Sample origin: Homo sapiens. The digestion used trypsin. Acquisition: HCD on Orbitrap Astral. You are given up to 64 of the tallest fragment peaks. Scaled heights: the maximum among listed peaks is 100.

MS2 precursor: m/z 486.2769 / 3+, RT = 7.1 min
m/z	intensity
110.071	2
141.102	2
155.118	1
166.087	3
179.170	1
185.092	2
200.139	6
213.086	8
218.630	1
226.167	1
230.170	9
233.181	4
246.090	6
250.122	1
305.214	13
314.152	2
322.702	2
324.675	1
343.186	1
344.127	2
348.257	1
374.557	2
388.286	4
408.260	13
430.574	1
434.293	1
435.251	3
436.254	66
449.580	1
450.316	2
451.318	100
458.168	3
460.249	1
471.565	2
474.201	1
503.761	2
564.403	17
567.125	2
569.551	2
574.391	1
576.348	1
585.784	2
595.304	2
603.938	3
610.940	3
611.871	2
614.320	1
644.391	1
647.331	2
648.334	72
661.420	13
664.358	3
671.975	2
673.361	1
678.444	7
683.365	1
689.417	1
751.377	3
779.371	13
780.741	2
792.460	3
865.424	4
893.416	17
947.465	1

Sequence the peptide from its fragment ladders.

The precursor has m/z 486.2769 and charge 3+, which gives a neutral mass of 1455.809 Da.

The y series goes from the C-terminus, and its starting value is water plus a proton (19.018):
y1 451.318: +432.300 = K(+304.21)
y2 564.403: +113.085 = L/I
y3 678.444: +114.041 = N
MH+ exceeds the last y ion by 778.37, corresponding to an open gap

b series | from N-terminus | start H+ (1.007):
b1 436.254: +435.247 = M with the terminal +304.21
b3 648.334: +212.080 = a gap, perhaps D + P
b4 779.371: +131.037 = M
b5 893.416: +114.045 = N
Beyond the last b ion, up to the whole peptide (MH+, less water): 545.39 = a gap, perhaps K(+304.21) + L/I

Result: (+304.21)-M(212.080 Da)MNLK(+304.21), incomplete where a mass is shown. Read L as L or I.

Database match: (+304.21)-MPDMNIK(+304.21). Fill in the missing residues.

Gap 212.080 -> PD (212.080)
Peptide mass: 1455.807 Da (calculated).

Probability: 98%
Matched peaks: 185.092 is int PD-CO, 213.086 is int PD, 246.090 is int MN, 305.214 is cleaved tag, 344.127 is int PDM, 408.260 is a1, 434.293 is y1-NH3, 436.254 is b1, 451.318 is y1, 458.168 is int PDMN, 474.201 is int DMNI, 564.403 is y2, 648.334 is b3, 661.420 is y3-NH3, 678.444 is y3, 751.377 is a4, 779.371 is b4, 792.460 is y4-NH3, 865.424 is a5, 893.416 is b5